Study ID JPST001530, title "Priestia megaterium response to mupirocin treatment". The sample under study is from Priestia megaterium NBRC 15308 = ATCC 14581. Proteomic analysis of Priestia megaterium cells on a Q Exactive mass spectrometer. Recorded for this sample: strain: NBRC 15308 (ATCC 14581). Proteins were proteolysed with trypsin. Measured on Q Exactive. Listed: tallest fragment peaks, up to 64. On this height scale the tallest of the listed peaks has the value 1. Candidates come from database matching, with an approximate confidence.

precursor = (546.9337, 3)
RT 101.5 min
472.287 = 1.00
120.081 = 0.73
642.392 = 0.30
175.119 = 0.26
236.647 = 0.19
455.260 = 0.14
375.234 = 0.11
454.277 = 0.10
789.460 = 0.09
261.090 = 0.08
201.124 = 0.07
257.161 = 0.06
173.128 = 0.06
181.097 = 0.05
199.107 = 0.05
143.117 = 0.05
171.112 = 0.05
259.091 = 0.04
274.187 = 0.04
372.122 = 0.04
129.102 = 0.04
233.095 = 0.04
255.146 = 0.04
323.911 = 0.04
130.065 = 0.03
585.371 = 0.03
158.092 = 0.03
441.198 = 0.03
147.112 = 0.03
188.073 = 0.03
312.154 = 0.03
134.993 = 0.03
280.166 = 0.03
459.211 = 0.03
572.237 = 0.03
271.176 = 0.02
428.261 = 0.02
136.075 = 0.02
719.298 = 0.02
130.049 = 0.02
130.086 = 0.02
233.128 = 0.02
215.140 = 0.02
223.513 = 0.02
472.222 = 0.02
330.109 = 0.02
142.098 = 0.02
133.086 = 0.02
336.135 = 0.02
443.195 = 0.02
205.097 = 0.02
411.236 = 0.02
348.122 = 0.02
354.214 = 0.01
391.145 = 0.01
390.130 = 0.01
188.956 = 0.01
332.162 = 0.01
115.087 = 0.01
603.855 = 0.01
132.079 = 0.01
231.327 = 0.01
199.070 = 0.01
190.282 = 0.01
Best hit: MESLEEMFGIPTVR (confidence 99%)
PTMs: none | Formula: C71H115N17O23S2 | Theoretical neutral mass: 1637.7793 Da | Error: -0.0 ppm | Explained intensity: 84% | Cleavages seen: 9 of 13 | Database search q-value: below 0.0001 | From protein: Winged helix DNA-binding domain protein (BG04_4976, A0A0B6AXP6) | Species: Priestia megaterium | Neutral mass: 1637.779 Da | Order not fixed by the main ion series: M1-E2, L4-M7
Matched peaks:
mz,ion
120.081,imm. F
143.117,int GI-CO
158.092,y1-NH3
171.112,int GI
173.128,int SL-CO
175.119,y1
181.097,int PT-H2O
199.107,int PT
201.124,int SL
205.097,int FG
233.095,a2
236.647,y4++
257.161,y2-NH3
259.091,int EE
261.090,b2
274.187,y2
330.109,b3-H2O
336.135,int MFG
348.122,b3
372.122,int EEM-H2O
375.234,y3
390.130,int EEM
443.195,b4-H2O
454.277,y4-H2O
455.260,y4-NH3
459.211,int ESLE
472.287,y4
572.237,b5-H2O
585.371,y5
642.392,y6
789.460,y7